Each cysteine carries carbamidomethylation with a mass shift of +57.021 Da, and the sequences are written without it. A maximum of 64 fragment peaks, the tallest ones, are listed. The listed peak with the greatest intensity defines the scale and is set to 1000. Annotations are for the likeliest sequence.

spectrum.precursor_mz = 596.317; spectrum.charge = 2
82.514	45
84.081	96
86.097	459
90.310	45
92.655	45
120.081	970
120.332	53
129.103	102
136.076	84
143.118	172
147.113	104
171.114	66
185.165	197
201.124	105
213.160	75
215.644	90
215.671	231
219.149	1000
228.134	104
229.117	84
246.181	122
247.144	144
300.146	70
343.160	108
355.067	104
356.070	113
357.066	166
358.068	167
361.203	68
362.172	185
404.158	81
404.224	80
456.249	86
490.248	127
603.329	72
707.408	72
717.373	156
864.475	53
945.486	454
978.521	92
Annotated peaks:
m/z 147.113: y1
m/z 246.181: y2
m/z 361.203: y3
m/z 490.248: y4
m/z 603.329: y5
m/z 717.373: y6
m/z 945.486: y8
m/z 247.144: b2
m/z 362.172: b3
m/z 129.103: y1-18
m/z 219.149: a2
m/z 201.124: DI-28 internal
m/z 228.134: IN internal
m/z 229.117: DI internal
m/z 343.160: DIN internal
m/z 84.081: immonium K-17
m/z 86.097: immonium L/I
m/z 120.081: immonium F
Assignment: FVDINIEDVK
Est. probability: 0.99
Next best: none
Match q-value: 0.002
Observed mass: 1190.619 Da
Residues whose order the peaks leave open: F1-V2

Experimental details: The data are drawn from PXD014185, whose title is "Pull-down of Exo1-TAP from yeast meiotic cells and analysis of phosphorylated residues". The sample is from Saccharomyces cerevisiae. Experimental condition: strain: VBD2070; material: meiotic cells; genotype: ndt80 deletion, Exo1-TAP, inducible CDC5; treatment: CDC5 induction; time: 8 h 15 min in meiosis (1 h 15 min after CDC5 induction); medium: sporulation medium; extract: Exo1-TAP pull-down, excised gel band. The sample was digested using trypsin. MS2 spectra: HCD, acquired on Q Exactive HF-X.